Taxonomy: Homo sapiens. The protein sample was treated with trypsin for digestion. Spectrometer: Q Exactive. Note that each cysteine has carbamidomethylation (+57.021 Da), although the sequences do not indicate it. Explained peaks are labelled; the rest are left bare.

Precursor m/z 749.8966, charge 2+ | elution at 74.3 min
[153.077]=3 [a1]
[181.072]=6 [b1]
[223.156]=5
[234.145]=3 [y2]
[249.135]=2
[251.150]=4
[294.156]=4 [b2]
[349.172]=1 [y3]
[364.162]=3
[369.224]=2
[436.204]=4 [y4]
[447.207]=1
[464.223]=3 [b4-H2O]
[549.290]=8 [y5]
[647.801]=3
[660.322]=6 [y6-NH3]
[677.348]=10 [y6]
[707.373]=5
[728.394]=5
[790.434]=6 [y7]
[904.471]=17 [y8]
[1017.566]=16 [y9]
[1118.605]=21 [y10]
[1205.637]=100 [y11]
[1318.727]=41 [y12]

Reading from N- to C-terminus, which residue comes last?
Lysine, symbol K.

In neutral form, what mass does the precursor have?
(m/z − 1.00728) × 2 = 1497.779 Da.

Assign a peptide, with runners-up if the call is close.
[+43.0058]-HISTLNIQLSDSK, probable, 90%

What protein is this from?
Myosin-11 (MYH11, P35749), residues 1365 to 1377.

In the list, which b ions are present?
b1 and b2.

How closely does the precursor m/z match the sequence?
The error is 0.0 ppm relative to the theoretical m/z of 749.8966.

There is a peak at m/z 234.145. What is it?
Ion: y2. m/z: 234.145. Corresponds to the last 2 residues (SK), charge 1+.